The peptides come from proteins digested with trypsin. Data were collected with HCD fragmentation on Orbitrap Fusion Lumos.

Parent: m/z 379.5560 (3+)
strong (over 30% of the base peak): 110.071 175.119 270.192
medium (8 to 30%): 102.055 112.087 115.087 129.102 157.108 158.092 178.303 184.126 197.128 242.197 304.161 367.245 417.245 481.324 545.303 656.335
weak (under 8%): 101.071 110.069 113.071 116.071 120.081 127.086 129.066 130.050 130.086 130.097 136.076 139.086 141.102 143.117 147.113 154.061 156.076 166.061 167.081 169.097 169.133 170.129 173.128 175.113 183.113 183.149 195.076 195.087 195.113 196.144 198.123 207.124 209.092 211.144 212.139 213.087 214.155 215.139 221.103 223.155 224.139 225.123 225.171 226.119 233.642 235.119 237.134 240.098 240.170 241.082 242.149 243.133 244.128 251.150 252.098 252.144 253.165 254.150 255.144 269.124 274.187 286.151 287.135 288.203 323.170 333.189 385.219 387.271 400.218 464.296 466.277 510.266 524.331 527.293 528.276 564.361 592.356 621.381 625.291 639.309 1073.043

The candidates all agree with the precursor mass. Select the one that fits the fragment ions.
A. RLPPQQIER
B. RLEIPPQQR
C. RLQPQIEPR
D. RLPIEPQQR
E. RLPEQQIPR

(A)
The b and y ion matches total 9 for A, 2 for B, 2 for C, 4 for D and 4 for E.

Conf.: very high, 99%
Fragment annotation: Q immonium (101.071); E immonium (102.055); R-NH3 immonium (112.087); b2-NH3^2 (127.086); y1-H2O (157.108); y1-NH3 (158.092); y1 (175.119); internal LP-CO (183.149); b3^2 (184.126); internal PP (195.113); internal PQ-CO (198.123); internal LP (211.144); internal QI-CO (214.155); internal IE-CO (215.139); b4-NH3^2 (224.139); internal IE-H2O (225.123); internal PQ (226.119); internal QI (242.149); a2 (242.197); internal IE (243.133); b2-NH3 (253.165); b2 (270.192); y2-H2O (286.151); y2-NH3 (287.135); y2 (304.161); internal PPQ (323.170); b3 (367.245); y3-NH3 (400.218); y3 (417.245); b4 (464.296); y4-H2O (527.293); y4-NH3 (528.276); y4 (545.303); a5 (564.361); b5 (592.356); y5-NH3 (656.335)